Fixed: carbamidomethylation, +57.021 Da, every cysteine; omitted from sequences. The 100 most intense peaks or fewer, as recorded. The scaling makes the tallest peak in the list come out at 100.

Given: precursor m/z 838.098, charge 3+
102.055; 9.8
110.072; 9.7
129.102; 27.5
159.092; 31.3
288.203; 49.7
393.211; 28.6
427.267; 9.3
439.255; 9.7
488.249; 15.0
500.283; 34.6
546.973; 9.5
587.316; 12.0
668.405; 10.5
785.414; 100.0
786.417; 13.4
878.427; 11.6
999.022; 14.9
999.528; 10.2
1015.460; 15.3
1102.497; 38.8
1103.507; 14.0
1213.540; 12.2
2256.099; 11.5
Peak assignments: imm. W at 159.09; y2 at 288.20; y7^2+ at 393.21; b4 at 427.27; y4 at 500.28; y5 at 587.32; b6 at 668.41; y7 at 785.41; y7 13C at 786.42; y9 at 1015.46; y10 at 1102.50; y10 13C at 1103.51; y11-NH3 at 1213.54; y20 at 2256.10
What it could be:
1. KQGLLQWLDSLQSDDPTSPDLR [90%]
Modifications: none; Formula: C109H174N30O38; Matched intensity: 76%; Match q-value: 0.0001; Taxon: Mus musculus; Neutral mass: 2511.272 Da; Stretches of unproven order: K1-Q2, G3-L4, L5-Q6, W7-Q12, P16-T17, P19-D20, L21-R22

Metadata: This sample is of Mus musculus origin. Recorded for this sample: strain: mHippoE-2; material: hippocampal cell line lysate; extract: RNA pulldown, streptavidin-agarose, biotin elution. Digestion of the proteins employed trypsin. Measurements were performed with Q Exactive HF as the instrument.